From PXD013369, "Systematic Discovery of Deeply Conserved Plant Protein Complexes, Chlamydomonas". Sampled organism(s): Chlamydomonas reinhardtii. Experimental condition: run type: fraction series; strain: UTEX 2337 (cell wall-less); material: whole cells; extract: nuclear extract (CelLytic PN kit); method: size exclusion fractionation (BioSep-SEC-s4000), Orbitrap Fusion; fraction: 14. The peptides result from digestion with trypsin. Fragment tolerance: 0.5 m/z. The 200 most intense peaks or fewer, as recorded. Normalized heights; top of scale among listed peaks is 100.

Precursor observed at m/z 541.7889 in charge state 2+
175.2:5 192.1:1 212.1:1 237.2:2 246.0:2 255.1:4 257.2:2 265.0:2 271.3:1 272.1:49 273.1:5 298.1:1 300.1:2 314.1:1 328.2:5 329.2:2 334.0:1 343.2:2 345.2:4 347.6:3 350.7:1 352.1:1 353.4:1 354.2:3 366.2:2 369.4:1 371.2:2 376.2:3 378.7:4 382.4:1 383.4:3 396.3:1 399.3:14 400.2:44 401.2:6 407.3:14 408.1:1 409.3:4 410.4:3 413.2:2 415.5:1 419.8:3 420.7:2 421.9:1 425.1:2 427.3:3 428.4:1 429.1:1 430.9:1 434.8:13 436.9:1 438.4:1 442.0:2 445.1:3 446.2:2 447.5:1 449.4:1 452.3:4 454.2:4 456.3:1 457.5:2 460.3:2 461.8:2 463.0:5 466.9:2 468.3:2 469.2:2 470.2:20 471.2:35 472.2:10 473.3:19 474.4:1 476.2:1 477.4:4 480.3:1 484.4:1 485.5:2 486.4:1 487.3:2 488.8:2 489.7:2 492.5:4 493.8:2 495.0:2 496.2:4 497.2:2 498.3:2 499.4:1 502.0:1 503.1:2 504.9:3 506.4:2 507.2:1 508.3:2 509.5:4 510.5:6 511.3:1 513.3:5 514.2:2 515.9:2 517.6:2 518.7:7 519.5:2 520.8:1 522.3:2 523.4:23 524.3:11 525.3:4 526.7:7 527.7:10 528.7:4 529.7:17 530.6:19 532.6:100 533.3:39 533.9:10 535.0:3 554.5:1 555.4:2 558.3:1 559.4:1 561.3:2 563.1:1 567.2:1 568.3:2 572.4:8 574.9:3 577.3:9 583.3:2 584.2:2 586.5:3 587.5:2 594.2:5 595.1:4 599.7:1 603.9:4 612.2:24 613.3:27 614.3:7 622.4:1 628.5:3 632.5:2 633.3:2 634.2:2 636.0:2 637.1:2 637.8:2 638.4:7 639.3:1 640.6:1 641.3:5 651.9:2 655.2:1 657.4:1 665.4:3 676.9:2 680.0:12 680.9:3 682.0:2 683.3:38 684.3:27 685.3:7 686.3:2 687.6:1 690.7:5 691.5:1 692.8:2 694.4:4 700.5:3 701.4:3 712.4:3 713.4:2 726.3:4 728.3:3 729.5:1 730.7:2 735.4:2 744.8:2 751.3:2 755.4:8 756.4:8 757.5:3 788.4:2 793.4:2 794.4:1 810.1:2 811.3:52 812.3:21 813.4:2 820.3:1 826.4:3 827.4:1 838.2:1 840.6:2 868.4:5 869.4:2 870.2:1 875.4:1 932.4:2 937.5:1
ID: GGAAAAAAAAQPR - confident
Mods: none; Monoisotopic mass: 1081.5629 Da; Cleavages seen: 8 of 12; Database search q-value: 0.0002; Protein match: THO complex subunit 2 (CHLRE_12g507700v5, A0A2K3D2S9); Location: 319-331; Precursor neutral mass: 1081.563 Da; Stretches of unproven order: G1-A4
Matched peaks:
precursor-H2O^2 532.6
b11 811.3
y2 272.1
y3 400.2
b10 683.3
y4 471.2
y7 684.3
y6 613.3
b9 612.2
b11 isotope 812.3
b7 470.2
b6 399.3
y4 isotope 472.2
y8 755.4
y7 isotope 685.3
y6 isotope 614.3
y3 isotope 401.2
y1 175.2
b5 328.2
y2-NH3 255.1
y4-NH3 454.2
b10-H2O 665.4
y9 826.4
b4 257.2
y9 isotope 827.4